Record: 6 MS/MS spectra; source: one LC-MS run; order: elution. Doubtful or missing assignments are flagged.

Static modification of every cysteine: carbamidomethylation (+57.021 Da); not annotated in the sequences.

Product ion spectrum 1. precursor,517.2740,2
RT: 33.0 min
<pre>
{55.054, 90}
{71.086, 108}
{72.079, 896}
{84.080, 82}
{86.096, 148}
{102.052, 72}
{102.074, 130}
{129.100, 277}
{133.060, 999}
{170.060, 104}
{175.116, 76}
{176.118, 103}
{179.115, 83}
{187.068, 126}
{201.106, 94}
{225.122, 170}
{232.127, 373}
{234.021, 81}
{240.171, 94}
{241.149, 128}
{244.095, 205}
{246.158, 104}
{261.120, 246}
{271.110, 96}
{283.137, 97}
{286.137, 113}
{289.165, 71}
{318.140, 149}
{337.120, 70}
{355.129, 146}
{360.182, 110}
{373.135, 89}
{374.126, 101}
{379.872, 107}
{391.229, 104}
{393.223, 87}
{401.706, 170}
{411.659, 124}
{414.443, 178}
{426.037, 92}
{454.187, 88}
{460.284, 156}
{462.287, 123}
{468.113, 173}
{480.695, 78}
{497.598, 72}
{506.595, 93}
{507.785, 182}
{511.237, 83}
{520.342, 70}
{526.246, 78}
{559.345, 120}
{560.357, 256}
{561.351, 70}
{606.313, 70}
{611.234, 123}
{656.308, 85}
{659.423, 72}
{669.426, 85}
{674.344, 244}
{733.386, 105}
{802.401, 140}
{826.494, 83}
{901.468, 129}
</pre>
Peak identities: 133.060 -> y1; 232.127 -> y2; 360.182 -> y3; 733.386 -> y6; 674.344 -> b6; 802.401 -> b7; 401.706 -> b7²⁺; 901.468 -> b8; 283.137 -> b3-H2O; 72.079 -> immonium V; 84.080 -> immonium K-NH3; 86.096 -> immonium L/I
ID: DGKPYIQVN
Estimated probability: 0.90
Elemental formula: C46H72N12O15
Bonds covered: 4 of 8
Neutral mass: 1032.533 Da

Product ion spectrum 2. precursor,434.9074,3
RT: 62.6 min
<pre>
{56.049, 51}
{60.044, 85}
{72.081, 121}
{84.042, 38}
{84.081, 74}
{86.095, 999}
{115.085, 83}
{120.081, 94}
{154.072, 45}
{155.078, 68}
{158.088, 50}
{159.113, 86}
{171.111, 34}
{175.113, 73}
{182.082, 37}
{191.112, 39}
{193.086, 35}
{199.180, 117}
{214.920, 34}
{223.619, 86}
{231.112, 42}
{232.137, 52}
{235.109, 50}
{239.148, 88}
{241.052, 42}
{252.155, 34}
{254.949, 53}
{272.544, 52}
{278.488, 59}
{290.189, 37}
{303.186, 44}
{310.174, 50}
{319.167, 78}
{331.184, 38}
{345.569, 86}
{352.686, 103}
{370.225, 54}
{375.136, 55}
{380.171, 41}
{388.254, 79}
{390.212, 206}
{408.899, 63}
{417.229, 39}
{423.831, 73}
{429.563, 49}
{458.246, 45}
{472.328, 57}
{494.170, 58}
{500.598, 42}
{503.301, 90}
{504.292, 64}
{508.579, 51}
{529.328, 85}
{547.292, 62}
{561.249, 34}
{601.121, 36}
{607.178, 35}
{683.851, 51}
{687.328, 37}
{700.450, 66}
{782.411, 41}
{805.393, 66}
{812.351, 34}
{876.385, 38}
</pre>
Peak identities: none made
ID: no confident match
Neutral mass: 1301.700 Da

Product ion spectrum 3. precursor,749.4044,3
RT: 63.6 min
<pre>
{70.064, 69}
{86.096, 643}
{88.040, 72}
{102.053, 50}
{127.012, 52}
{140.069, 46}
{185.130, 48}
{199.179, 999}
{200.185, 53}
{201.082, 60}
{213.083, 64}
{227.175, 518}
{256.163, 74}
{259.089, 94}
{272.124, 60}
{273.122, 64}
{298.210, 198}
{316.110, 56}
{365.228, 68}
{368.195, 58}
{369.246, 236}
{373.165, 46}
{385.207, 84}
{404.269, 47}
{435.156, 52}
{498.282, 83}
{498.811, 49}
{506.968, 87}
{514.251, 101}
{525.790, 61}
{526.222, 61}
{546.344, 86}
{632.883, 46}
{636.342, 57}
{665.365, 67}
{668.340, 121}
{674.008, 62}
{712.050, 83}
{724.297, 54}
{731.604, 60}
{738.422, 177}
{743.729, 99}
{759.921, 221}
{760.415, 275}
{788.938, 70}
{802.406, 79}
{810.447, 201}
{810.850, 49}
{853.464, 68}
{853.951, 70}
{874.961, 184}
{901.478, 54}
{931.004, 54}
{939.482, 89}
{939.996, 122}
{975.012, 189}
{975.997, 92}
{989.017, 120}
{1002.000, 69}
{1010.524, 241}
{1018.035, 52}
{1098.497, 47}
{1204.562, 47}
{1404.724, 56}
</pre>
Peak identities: 759.921 -> y14²⁺; 810.447 -> y15²⁺; 874.961 -> y16²⁺; 939.482 -> y17²⁺; 975.012 -> y18²⁺; 1010.524 -> y19²⁺; 227.175 -> b2; 298.210 -> b3; 369.246 -> b4; 1002.000 -> y19-NH3²⁺; 199.179 -> a2; 743.729 -> prec-NH3³⁺; 185.130 -> int(IA); 256.163 -> int(IAA); 272.124 -> int(AAE); 385.207 -> int(IAAE); 70.064 -> immonium P; 86.096 -> immonium L/I; 88.040 -> immonium D; 102.053 -> immonium E; 200.185 -> a2 iso1
ID: LIAAEETPDGGLVGHLQVKQK(carb)
Estimated probability: 0.30
Alternative assignments: LIAAEETPDGGLVGHLQVK(carb)QK - 0.05
Localization is not certain.
Neutral mass: 2245.191 Da

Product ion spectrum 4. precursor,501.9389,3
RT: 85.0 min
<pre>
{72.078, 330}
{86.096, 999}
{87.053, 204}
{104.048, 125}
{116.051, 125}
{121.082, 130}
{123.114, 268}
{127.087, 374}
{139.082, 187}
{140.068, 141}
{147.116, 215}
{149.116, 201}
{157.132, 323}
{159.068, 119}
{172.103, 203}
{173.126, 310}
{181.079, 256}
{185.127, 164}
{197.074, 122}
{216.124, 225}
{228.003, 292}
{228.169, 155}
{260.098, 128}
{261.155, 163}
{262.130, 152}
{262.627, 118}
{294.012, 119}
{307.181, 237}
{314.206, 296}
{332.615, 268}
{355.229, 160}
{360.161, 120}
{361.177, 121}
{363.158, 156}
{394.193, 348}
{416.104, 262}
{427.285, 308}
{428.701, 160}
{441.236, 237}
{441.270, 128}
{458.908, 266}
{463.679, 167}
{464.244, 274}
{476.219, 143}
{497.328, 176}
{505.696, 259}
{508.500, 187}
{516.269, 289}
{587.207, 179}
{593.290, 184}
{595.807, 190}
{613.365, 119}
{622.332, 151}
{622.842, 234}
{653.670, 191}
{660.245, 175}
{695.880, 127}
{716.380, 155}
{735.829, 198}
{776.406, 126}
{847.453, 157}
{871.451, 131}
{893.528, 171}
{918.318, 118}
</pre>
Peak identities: none made
ID: not identified
Neutral mass: 1502.795 Da

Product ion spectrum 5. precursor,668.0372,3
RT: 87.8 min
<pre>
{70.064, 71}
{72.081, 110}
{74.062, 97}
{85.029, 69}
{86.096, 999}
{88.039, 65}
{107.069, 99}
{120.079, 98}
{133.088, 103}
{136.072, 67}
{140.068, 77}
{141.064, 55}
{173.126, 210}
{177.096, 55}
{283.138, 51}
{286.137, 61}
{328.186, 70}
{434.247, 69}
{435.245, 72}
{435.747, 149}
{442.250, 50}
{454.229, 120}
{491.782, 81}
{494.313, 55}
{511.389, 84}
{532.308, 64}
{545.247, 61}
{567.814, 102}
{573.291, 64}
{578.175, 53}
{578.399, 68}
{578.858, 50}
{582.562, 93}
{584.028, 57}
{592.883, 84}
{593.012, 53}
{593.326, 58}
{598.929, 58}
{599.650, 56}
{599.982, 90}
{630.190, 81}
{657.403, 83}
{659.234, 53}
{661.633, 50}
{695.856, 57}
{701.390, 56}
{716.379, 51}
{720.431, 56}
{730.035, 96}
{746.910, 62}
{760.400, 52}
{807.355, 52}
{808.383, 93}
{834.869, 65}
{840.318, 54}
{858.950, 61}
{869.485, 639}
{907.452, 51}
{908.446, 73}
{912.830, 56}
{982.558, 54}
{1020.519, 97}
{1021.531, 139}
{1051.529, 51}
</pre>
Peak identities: 657.403 -> y6; 869.485 -> y8; 435.245 -> y8²⁺; 982.558 -> y9; 491.782 -> y9²⁺; 808.383 -> b7; 907.452 -> b8; 454.229 -> b8²⁺; 173.126 -> a2; 328.186 -> int(DVL); 70.064 -> immonium P; 72.081 -> immonium V; 86.096 -> immonium L/I; 88.039 -> immonium D
ID: SISK(carb)AYDVLIPDQGIALR
Estimated probability: 0.30
Alternative assignments: (carb)-SISKAYDVLIPDQGIALR - 0.05
Localization is not certain.
Neutral mass: 2001.090 Da

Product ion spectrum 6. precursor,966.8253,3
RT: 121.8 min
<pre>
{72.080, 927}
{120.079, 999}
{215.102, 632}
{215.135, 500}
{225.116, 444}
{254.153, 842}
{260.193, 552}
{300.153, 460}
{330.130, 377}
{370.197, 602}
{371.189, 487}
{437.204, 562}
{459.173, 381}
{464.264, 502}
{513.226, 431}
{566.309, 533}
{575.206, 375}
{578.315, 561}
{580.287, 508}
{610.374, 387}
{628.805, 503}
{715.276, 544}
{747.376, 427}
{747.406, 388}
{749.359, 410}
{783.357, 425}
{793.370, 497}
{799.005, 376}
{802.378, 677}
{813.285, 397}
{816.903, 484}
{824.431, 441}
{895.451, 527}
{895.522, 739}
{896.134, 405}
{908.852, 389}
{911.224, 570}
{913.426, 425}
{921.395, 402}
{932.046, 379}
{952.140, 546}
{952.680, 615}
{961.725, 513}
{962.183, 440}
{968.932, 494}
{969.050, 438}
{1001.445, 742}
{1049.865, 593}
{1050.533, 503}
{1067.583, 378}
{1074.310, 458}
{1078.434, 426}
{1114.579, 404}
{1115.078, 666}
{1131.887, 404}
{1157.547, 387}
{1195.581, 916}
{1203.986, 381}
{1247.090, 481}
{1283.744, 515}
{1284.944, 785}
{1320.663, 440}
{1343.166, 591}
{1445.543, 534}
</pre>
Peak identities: 260.193 -> y2; 1067.583 -> y9; 816.903 -> y13²⁺; 1050.533 -> y18²⁺; 1114.579 -> y19²⁺; 895.451 -> y23³⁺; 215.102 -> b2; 802.378 -> b14²⁺; 793.370 -> b14-H2O²⁺; 72.080 -> immonium V; 120.079 -> immonium F; 1115.078 -> y19²⁺ iso1
ID: VDVDELKPVAAEWEVEAMPTFLFLK and a sodium ion in place of a proton (+21.982 Da), position not fixed by the fragments
Estimated probability: 0.40
Neutral mass: 2897.454 Da

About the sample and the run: The sample was obtained from Morus alba. Sample details: material: suspension culture cells; extract: total protein, phenol extraction, tryptic digest. Digestion was done with trypsin. The measurements used 6550 iFunnel Q-TOF LC/MS as the mass spectrometer and CID for fragmentation.